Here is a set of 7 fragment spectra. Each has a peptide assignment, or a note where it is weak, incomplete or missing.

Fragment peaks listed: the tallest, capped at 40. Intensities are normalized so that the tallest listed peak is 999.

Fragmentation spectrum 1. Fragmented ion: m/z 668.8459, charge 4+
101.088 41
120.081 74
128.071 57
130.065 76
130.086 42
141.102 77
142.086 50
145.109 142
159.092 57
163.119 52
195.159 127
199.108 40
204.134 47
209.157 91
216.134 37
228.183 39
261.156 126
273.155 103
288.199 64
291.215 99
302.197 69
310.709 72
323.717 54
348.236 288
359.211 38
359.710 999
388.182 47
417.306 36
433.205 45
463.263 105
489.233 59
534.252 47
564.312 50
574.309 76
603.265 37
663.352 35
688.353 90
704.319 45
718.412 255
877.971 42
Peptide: (itraq4)-K(itraq4)WDPYK(glut)QGFGNVATNTDGK(itraq4) 30%
Peak labels:
ion	m/z
y_1	291.215
y_2	348.236
y_3	463.263
y_4	564.312
b_1	417.306
b_1^2+	209.157
b_2^2+	302.197
b_3	718.412
b_3^2+	359.710
internal-ATNT	388.182
internal-YK(glut)Q	534.252
imm. F	120.081
imm. W	159.092
whole tag	145.109

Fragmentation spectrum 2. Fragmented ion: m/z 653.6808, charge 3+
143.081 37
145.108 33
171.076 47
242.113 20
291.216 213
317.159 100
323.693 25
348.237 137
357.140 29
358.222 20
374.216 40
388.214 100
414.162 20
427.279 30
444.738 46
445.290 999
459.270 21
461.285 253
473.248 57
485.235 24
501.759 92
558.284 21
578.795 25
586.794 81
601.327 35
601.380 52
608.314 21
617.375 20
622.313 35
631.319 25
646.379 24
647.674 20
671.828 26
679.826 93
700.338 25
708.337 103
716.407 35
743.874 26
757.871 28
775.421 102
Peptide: (itraq4)-GDK(itraq4)GEP(ox)GGP(ox)GADGVPGK(itraq4) 90%
Peak labels:
ion	m/z
y_1	291.216
y_2	348.237
y_3	445.290
y_5	601.380
y_6	716.407
b_2	317.159
b_4	646.379
b_4^2+	323.693
b_5	775.421
b_5^2+	388.214
b_6^2+	444.738
b_7^2+	473.248
b_8^2+	501.759
b_9^2+	558.284
b_10^2+	586.794
b_11^2+	622.313
b_12^2+	679.826
b_13^2+	708.337
b_14^2+	757.871
y_3-H2O	427.279
precursor-H2O^3+	647.674
internal-P(ox)G-CO	143.081
internal-P(ox)G	171.076
internal-P(ox)GA	242.113
internal-GEP(ox)G	357.140
internal-P(ox)GADG	414.162
internal-K(itraq4)GE	459.270
whole tag	145.108

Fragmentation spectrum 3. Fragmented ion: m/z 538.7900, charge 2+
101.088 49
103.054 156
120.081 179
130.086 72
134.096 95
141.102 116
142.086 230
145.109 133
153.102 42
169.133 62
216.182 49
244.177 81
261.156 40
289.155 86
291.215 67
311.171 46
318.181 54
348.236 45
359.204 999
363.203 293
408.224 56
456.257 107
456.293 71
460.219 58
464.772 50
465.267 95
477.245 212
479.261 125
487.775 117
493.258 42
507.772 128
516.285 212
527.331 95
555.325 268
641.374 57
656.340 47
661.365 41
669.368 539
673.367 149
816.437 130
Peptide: (itraq4)-VDGSE(cam)PK(itraq4) 50%
Peak labels:
ion	m/z
y_1	291.215
y_4	661.365
b_1	244.177
b_2	359.204
a_1	216.182
whole tag	145.109

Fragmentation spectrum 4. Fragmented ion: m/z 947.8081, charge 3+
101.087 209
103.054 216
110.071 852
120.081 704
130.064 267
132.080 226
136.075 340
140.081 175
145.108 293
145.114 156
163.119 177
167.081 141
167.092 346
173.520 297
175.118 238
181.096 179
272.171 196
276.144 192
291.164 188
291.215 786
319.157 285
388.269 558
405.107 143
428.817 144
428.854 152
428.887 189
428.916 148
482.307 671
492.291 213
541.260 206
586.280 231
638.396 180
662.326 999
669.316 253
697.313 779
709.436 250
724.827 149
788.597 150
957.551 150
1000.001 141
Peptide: (itraq4)-C(pam)SYQPTMEGVHTVHVTFAGVPIPR 40%
Peak labels:
ion	m/z
y_1	175.118
y_2	272.171
y_4	482.307
y_6	638.396
y_7	709.436
y_9	957.551
b_1	319.157
b_4	697.313
b_11^2+	724.827
a_1	291.164
a_3	541.260
a_4	669.316
imm. H	110.071
imm. F	120.081
imm. Y	136.075
whole tag	145.108

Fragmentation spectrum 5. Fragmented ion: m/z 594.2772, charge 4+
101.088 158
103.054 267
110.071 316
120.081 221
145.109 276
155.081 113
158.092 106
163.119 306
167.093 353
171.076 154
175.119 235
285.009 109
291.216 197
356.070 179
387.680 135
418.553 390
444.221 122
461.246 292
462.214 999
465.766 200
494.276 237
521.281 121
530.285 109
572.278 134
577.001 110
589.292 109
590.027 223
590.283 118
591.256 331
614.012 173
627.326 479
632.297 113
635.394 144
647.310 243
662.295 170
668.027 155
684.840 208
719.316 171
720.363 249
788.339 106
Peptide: (itraq4)-MADEAGSEADH(cam)EGTHSTK(itraq4)R 55% or (itraq4)-MADEAGSEADHEGTH(cam)STK(itraq4)R 15%
The peaks do not settle the modification site.
Peak labels under the best match:
ion	m/z
y_1	175.119
y_4	635.394
y_7^2+	465.766
y_8^2+	530.285
y_9^2+	627.326
y_9^3+	418.553
y_10^2+	684.840
y_11^2+	720.363
b_3	462.214
b_4	591.256
b_5	662.295
b_6	719.316
y_1-NH3	158.092
y_8-H2O^2+	521.281
b_7-H2O	788.339
precursor-NH3^4+	590.027
imm. H	110.071
whole tag	145.109
precursor-NH3^4+ iso1	590.283

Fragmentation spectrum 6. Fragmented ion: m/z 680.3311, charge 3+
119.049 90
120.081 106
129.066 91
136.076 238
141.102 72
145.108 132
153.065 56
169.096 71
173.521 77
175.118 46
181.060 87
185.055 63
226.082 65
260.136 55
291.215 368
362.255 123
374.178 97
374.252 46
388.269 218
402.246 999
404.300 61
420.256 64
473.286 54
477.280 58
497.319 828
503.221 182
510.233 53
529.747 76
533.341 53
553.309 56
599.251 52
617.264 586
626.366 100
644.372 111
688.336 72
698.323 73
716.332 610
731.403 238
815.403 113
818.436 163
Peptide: none found

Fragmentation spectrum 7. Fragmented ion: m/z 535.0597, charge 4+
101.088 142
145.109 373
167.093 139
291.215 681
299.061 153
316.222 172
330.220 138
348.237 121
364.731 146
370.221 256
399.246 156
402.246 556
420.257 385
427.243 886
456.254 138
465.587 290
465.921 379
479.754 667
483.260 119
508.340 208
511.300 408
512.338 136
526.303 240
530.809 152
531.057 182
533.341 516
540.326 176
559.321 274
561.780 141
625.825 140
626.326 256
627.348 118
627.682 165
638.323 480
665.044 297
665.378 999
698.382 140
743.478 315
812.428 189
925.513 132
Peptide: (itraq4)-LK(itraq4)EC(pam)C(cam)EK(itraq4)PLLEK(itraq4) 75%
Peak labels:
ion	m/z
y_1	291.215
y_2	420.257
y_3	533.341
y_5	743.478
y_6^2+	508.340
y_11^3+	627.348
b_3^2+	330.220
b_6^2+	561.780
b_7^3+	465.587
y_2-H2O	402.246
precursor-NH3^4+	530.809
whole tag	145.109
b_7^3+ iso1	465.921
precursor-NH3^4+ iso1	531.057
y_11^3+ iso1	627.682

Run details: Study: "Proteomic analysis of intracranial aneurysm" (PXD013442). The sample derives from Homo sapiens. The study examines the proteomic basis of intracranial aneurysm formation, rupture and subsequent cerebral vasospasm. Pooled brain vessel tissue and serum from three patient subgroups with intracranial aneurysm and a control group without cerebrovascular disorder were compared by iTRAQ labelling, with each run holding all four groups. The sample: material: brain vessel tissue; groups in itraq mix: control and three intracranial aneurysm subgroups (pooled). Proteins were digested with trypsin. Mass spectrometer: LTQ Orbitrap. Fragmentation method: HCD.